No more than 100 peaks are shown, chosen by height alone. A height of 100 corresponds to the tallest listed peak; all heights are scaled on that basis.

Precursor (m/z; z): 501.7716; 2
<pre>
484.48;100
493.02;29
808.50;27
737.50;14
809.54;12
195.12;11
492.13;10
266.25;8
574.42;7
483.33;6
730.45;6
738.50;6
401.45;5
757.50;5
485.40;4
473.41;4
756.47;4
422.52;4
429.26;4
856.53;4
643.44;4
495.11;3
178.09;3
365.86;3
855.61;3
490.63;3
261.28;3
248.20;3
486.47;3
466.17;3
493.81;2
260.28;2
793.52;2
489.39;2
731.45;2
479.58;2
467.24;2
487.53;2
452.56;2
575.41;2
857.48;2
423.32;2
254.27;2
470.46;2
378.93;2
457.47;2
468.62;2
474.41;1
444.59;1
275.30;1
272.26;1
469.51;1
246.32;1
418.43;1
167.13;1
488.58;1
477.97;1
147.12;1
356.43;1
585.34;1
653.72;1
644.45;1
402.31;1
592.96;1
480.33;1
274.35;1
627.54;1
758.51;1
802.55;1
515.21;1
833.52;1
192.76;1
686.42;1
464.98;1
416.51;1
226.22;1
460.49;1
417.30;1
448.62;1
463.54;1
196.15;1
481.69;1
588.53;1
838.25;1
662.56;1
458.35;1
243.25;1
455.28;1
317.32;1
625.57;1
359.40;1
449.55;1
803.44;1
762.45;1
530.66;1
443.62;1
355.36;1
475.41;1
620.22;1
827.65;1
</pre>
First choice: GHAYGVTAVK [secure]
Modified residues: none | Chemical formula: C45H71N13O13 | Theoretical neutral mass: 1001.5294 Da | Error: -0.8 ppm | Intensity explained: 36% | Precursor neutral mass: 1001.529 Da | Order not shown by the fragments: G5-A8
Explained peaks: 493.02 -> precursor-H2O++, 808.50 -> y8, 737.50 -> y7, 809.54 -> y8 M+1, 195.12 -> b2, 266.25 -> b3, 574.42 -> y6, 738.50 -> y7 M+1, 757.50 -> b8, 473.41 -> y9++, 429.26 -> b4, 856.53 -> b9, 178.09 -> b2-NH3, 248.20 -> b3-H2O, 575.41 -> y6 M+1, 857.48 -> b9 M+1, 758.51 -> b8 M+1

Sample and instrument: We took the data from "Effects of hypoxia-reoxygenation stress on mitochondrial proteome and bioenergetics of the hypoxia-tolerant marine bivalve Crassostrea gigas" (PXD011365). Derived from Magallana gigas. Conditions of this sample: material: gill mitochondria; extract: phosphoprotein-enriched mitochondrial proteins. Protease: trypsin. The fragment scans are low resolution (about ±0.5 m/z).